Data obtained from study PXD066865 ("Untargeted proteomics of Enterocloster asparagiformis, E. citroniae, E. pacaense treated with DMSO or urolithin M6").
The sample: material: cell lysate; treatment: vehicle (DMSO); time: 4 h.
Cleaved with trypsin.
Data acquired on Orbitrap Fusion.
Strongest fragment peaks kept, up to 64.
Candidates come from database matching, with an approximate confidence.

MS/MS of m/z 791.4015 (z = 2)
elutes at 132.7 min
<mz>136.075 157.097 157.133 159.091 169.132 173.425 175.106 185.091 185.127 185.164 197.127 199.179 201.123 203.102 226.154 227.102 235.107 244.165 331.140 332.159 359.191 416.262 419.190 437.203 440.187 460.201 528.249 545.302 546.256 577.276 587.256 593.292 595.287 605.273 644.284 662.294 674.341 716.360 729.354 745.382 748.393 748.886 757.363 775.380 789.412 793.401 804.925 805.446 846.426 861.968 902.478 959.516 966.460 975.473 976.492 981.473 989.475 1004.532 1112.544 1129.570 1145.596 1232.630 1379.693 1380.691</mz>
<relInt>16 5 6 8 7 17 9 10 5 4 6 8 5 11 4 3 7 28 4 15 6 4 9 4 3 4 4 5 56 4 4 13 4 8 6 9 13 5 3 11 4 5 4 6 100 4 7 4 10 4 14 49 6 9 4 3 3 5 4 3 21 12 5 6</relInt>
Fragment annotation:
y2: 244.165
y3: 359.191
y5: 593.292
y7: 789.412
y9: 959.516
y10: 1145.596
y11: 1232.630
y12: 1379.693
b2: 203.102
b4: 437.203
y2-H2O: 226.154
b2-H2O: 185.091
b3-H2O: 332.159
b4-H2O: 419.190
b5-H2O: 605.273
b6-H2O: 662.294
b7-H2O: 775.380
a2: 175.106
PV-CO internal: 169.132
PV internal: 197.127
FS internal: 235.107
SWG internal: 331.140
PVSFD internal: 546.256
immonium W: 159.091
y12 13C: 1380.691
Call: TTFSWGIPVSFDPK
Reliability: confident
Chemical formula: C76H108N16O21
Monoisotopic mass: 1580.7875 Da
Bonds covered: 8 of 13
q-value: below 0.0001
From protein: Methionine--tRNA ligase (metG, A0ABV2FWE5)
Protein positions: 211-224
Species: Enterocloster citroniae
Measured neutral mass: 1580.788 Da
Residues whose order the peaks leave open: G6-I7, P8-V9, S10-F11, P13-K14